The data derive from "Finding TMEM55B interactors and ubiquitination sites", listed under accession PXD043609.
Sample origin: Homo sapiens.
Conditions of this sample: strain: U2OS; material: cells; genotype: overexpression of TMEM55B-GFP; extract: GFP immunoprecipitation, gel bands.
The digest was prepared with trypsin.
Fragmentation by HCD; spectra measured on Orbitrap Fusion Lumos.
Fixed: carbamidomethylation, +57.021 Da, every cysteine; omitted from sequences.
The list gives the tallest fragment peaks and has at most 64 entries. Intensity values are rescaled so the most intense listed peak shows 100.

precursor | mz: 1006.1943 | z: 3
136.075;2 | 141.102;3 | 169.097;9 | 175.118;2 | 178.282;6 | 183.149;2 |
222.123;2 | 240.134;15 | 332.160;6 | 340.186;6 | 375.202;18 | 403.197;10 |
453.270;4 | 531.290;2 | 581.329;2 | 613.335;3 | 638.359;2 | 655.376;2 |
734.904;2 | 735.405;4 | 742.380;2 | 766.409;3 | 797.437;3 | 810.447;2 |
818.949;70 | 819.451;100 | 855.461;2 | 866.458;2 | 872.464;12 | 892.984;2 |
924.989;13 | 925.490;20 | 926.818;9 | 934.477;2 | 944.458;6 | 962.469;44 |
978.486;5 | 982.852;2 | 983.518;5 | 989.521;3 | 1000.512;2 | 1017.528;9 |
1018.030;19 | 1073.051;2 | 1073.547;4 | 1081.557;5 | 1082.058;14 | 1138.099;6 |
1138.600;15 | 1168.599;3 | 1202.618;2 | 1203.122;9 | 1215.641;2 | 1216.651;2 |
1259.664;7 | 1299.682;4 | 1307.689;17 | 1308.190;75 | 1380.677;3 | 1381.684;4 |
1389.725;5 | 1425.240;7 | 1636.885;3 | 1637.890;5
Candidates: {"APAYPLELQGQPDPAPRPGPPAGTPPPTAR": "90%"}
Theoretical neutral mass: 3015.5567 Da; Precursor error: +1.5 ppm; Intensity explained: 65%; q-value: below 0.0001; Measured neutral mass: 3015.561 Da
Assignments: 175.118 y1; 638.359 y6; 531.290 y11++; 1215.641 y13; 734.904 y15++; 1636.885 y17; 818.949 y17++; 924.989 y19++; 1017.528 y21++; 1081.557 y22++; 1138.099 y23++; 1202.618 y24++; 1307.689 y26++; 169.097 b2; 240.134 b3; 403.197 b4; 613.335 b6; 742.380 b7; 855.461 b8; 983.518 b9; 1168.599 b11; 1380.677 b13; 1073.051 y22-NH3++; 222.123 b3-H2O; 1018.030 b20-H2O++; 141.102 a2; 375.202 a4; 1000.512 parent-NH3+++; 332.160 internal PAY; 340.186 internal PLE; 453.270 internal PLEL; 581.329 internal PLELQ; 136.075 imm Y; 735.405 y15++ isotope; 819.451 y17++ isotope; 925.490 y19++ isotope; 1073.547 y22-NH3++ isotope; 1138.600 y23++ isotope; 1216.651 y13 isotope; 1381.684 b13 isotope; 1637.890 y17 isotope